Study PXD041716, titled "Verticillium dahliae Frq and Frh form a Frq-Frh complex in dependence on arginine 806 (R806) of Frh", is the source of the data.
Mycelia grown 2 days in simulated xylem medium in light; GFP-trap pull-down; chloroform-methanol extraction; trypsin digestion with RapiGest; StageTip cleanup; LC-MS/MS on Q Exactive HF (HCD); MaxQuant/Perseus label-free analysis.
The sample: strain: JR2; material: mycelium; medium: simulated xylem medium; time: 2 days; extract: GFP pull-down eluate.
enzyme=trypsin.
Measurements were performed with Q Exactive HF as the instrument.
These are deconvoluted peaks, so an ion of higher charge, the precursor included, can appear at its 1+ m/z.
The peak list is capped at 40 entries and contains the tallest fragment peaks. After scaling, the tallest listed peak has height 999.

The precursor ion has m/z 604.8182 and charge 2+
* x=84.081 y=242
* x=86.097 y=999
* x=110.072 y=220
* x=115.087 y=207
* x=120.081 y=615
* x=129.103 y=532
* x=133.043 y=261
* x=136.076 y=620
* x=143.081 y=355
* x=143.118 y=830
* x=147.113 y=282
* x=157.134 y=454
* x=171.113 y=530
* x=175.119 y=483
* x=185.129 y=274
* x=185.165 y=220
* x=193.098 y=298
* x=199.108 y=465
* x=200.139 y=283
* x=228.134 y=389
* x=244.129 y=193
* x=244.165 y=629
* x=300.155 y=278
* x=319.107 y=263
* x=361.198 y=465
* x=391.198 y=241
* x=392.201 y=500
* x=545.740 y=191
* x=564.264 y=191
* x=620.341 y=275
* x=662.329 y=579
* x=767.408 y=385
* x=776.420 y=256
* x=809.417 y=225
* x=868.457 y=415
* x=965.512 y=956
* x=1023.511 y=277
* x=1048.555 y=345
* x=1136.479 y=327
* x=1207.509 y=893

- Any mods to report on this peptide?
  No modification to report.

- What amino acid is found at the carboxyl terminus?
  K = lysine.

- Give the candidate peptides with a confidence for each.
  AATPTFTFGAPK
ID confidence: 99%
Other contenders: none

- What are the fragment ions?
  {"y1": 147.113, "y2": 244.165, "y6": 620.341, "y7": 767.408, "y8": 868.457, "y9": 965.512, "b2": 143.081, "b3": 244.129, "y1-H2O": 129.103, "y10-H2O": 1048.555, "a2": 115.087, "internal TPT": 300.155, "imm. K-NH3": 84.081, "imm. F": 120.081}

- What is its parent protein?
  RanBD1 domain-containing protein (BJF96_g2720, A0AA44WNT2), residues 667 to 678; the same sequence is also encoded elsewhere (other genes: 1).

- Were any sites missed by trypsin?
  It has none.